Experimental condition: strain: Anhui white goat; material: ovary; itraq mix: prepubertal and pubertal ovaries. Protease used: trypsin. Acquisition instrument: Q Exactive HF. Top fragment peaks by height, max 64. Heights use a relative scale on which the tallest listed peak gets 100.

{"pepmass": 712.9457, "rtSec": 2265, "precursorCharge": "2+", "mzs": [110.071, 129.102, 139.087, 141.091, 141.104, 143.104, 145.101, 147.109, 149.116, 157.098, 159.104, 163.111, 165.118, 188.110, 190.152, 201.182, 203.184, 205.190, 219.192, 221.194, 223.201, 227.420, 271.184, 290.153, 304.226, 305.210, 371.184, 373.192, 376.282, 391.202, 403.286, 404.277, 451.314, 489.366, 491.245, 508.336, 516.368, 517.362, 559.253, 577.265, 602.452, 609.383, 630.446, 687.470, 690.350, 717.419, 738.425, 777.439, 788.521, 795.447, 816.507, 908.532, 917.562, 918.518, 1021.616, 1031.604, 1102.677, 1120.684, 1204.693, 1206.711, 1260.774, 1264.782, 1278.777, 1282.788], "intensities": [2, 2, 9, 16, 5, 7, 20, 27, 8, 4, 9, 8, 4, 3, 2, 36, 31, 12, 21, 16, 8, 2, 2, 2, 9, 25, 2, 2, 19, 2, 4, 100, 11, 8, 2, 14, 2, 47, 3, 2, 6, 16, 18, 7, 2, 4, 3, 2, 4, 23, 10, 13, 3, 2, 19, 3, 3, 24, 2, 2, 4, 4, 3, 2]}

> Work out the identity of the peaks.
451.314	y1 +K[iTRAQ8plex]
508.336	y2 +G
609.383	y3 +T
738.425	y4 +E
795.447	y5 +G
908.532	y6 +L
1021.616	y7 +L
404.277	b1 +[iTRAQ8plex]-V
517.362	b2 +L
630.446	b3 +L
687.470	b4 +G
816.507	b5 +E
917.562	b6 +T
777.439	y5-H2O
376.282	a1
489.366	a2
602.452	a3
305.210	intact tag

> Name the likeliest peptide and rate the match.
[iTRAQ8plex]-VLLGETGK[iTRAQ8plex] (confidence 99%)

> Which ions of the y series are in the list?
y1, y2, y3, y4, y5, y6 and y7.

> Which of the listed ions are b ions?
b1, b2, b3, b4, b5 and b6.

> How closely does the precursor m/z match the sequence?
The error is -6.4 ppm, given a calculated m/z of 712.9503.